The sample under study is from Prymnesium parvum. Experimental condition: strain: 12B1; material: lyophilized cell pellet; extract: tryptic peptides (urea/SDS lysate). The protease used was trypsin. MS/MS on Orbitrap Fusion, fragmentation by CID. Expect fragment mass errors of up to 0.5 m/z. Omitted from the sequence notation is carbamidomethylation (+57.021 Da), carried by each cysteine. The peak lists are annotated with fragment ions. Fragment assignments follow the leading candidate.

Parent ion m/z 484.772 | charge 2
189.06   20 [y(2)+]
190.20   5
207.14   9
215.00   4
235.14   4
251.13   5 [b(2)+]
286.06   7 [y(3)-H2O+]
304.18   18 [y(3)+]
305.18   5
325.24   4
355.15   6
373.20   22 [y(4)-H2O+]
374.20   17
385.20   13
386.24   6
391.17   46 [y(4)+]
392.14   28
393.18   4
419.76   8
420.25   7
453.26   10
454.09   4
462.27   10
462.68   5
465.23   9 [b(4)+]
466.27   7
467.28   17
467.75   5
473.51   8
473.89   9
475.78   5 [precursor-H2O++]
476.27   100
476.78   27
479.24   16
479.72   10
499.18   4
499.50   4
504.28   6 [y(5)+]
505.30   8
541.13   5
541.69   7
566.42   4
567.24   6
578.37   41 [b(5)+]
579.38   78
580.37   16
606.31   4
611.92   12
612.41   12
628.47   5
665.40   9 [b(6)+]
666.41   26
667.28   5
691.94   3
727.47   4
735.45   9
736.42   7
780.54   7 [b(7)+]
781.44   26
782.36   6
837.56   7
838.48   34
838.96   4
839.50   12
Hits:
* LHTLLSDGL [99%]
Mods: none | Formula: C43H73N11O14 | Calculated monoisotopic mass: 967.5338 Da | Intensity explained: 23% | Bonds covered: 5 of 8 | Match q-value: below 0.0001 | Protein match: ATP synthase subunit 5, mitochondrial (AB1Y20_004323, A0AB34IYH1) | Location: 212-220 | Organism: Prymnesium parvum | Measured neutral mass: 967.529 Da